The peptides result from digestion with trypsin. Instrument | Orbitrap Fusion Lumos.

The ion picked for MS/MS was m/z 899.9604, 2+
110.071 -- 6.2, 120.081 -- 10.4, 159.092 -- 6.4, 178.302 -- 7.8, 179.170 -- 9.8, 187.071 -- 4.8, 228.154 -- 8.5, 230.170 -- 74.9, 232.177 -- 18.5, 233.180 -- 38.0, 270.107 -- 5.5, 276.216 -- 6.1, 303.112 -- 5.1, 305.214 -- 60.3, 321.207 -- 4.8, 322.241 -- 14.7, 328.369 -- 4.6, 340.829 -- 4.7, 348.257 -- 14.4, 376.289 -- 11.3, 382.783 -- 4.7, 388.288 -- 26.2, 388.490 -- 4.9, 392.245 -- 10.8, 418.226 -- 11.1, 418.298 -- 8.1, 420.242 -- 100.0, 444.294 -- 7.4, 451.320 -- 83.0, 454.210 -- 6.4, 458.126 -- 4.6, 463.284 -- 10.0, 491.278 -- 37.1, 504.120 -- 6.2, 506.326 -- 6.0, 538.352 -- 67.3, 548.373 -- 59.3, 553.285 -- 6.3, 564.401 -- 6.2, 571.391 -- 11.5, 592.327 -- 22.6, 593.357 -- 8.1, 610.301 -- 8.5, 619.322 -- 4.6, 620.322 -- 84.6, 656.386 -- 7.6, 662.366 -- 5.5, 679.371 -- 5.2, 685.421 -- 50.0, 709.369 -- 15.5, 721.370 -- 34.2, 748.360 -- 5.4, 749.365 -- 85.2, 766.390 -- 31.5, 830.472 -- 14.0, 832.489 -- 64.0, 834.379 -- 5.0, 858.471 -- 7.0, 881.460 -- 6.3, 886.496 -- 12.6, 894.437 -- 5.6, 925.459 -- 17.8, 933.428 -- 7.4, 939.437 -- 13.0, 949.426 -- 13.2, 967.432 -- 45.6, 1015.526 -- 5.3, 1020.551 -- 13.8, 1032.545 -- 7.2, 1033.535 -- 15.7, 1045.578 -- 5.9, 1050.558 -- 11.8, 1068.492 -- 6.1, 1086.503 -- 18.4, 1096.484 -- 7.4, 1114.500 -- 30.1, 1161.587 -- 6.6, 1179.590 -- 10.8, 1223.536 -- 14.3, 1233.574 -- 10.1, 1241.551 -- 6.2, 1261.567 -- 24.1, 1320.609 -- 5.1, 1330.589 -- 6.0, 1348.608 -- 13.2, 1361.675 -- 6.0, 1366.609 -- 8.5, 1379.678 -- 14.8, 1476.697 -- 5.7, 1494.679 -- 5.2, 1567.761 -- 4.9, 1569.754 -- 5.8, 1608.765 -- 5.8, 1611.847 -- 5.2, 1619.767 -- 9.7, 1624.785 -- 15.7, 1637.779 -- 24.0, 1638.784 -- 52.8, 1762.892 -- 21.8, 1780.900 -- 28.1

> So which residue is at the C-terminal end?
K, that is, lysine.

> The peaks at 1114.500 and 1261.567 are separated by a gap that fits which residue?
The residue matching the gap of 147.067 is phenylalanine (F), residue mass 147.068.

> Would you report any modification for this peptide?
Yes, namely a TMTpro tag on the N-terminus, dioxidation on W5 and a TMTpro tag on K9.

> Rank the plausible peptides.
[TMTpro]-DAEEW[Dioxidation]FFSK[TMTpro]
ID confidence: 90%

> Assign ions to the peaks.
y1 +K[TMTpro]	451.320
y2 +S	538.352
y3 +F	685.421
y4 +F	832.489
y5 +W[Dioxidation]	1050.558
y6 +E	1179.590
y8 +AE	1379.678
b1 +[TMTpro]-D	420.242
b2 +A	491.278
b3 +E	620.322
b4 +E	749.365
b5 +W[Dioxidation]	967.432
b6 +F	1114.500
b7 +F	1261.567
b8 +S	1348.608
y5-H2O	1032.545
y5-NH3	1033.535
y6-H2O	1161.587
y8-H2O	1361.675
b5-H2O	949.426
b6-H2O	1096.484
b8-H2O	1330.589
a1	392.245
a2	463.284
a3	592.327
a4	721.370
a5	939.437
a6	1086.503
a7	1233.574
a8	1320.609
imm(F)	120.081
imm(W)	159.092
cleaved tag	305.214

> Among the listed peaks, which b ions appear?
b1, b2, b3, b4, b5, b6, b7 and b8.

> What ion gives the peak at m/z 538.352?
The ion at m/z 538.352 is y2, corresponding to the last 2 residues (SK), charge 1+.

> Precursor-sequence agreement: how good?
Error -0.5 ppm vs. calculated m/z 899.9608.

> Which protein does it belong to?
Keratin, type I cytoskeletal 14 (Krt14, Q61781), residues 307 to 315.